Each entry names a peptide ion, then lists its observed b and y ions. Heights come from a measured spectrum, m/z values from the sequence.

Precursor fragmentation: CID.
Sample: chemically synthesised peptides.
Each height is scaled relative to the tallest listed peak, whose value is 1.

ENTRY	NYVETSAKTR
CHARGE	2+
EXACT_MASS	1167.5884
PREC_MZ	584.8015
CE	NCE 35
ProductMz I(rel) assignment
276.1666 0.077 y2
278.1135 0.264 b2
332.1928 0.022 y6^2
377.1819 0.417 b3
396.7141 0.011 y7^2
404.2616 0.099 y3
446.2484 0.714 y8^2
447.2218 0.077 b8^2
475.2987 0.165 y4
497.7456 0.143 b9^2
506.2245 0.110 b4
527.7800 0.593 y9^2
562.3307 0.583 y5
663.3784 0.439 y6
792.4210 1.000 y7
891.4894 0.945 y8
893.4363 0.022 b8
994.4840 0.033 b9
//

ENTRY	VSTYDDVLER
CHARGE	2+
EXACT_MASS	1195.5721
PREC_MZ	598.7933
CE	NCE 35
ProductMz I(rel) assignment
175.1190 0.045 y1
187.1077 0.091 b2
288.1554 0.045 b3
304.1616 0.227 y2
417.2456 0.409 y3
451.2187 0.045 b4
455.2193 0.091 y7^2
505.7431 0.864 y8^2
516.3140 0.182 y4
549.2591 0.227 y9^2
566.2457 0.364 b5
631.3409 0.364 y5
681.2726 0.091 b6
746.3679 1.000 y6
780.3410 0.091 b7
893.4251 0.091 b8
909.4312 0.727 y7
1010.4789 0.909 y8
1022.4677 0.091 b9
1097.5110 0.227 y9
//

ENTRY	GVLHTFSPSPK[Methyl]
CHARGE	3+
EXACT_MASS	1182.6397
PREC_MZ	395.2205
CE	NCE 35
ProductMz I(rel) assignment
157.0972 0.090 b2
221.6366 0.200 y4^2
258.1812 0.030 y2
265.1526 0.080 y5^2
270.1812 0.010 b3
328.1818 0.100 b6^2
338.6869 0.020 y6^2
345.2133 0.040 y3
371.6978 0.340 b7^2
389.2107 0.160 y7^2
407.2401 0.010 b4
420.2242 0.020 b8^2
442.2660 0.360 y4
457.7402 0.040 y8^2
508.2878 0.010 b5
512.2665 0.010 b10^2
514.2822 1.000 y9^2
529.2980 0.090 y5
655.3562 0.030 b6
742.3882 0.070 b7
//

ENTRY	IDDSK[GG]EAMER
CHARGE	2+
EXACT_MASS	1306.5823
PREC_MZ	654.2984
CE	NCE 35
ProductMz I(rel) assignment
229.1183 0.040 b2
304.1616 0.220 y2
318.1445 0.020 y5^2
344.1452 0.130 b3
401.6825 0.020 b6^2
431.1772 0.060 b4
435.2020 0.410 y3
437.2010 0.040 b7^2
439.2134 0.150 y6^2
482.7295 0.390 y7^2
502.7213 0.050 b8^2
506.2391 0.610 y4
540.2429 0.700 y8^2
597.7564 0.910 y9^2
635.2817 1.000 y5
673.3151 0.130 b5
802.3577 0.210 b6
873.3948 0.220 b7
877.4196 0.270 y6
964.4517 0.250 y7
1004.4354 0.190 b8
1079.4786 0.200 y8
1133.4779 0.180 b9
1194.5055 0.040 y9
//

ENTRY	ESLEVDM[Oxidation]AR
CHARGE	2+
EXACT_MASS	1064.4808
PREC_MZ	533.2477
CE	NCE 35
ProductMz I(rel) assignment
175.1190 0.040 y1
217.0819 0.020 b2
246.1561 0.070 y2
304.1471 0.020 y5^2
330.1660 0.020 b3
368.6683 0.050 y6^2
393.1915 0.100 y3
425.2104 0.210 y7^2
459.2086 0.070 b4
468.7264 0.030 y8^2
508.2184 1.000 y4
558.2770 0.050 b5
607.2868 0.830 y5
673.3039 0.020 b6
736.3294 0.300 y6
820.3393 0.010 b7
849.4135 0.070 y7
891.3764 0.020 b8
//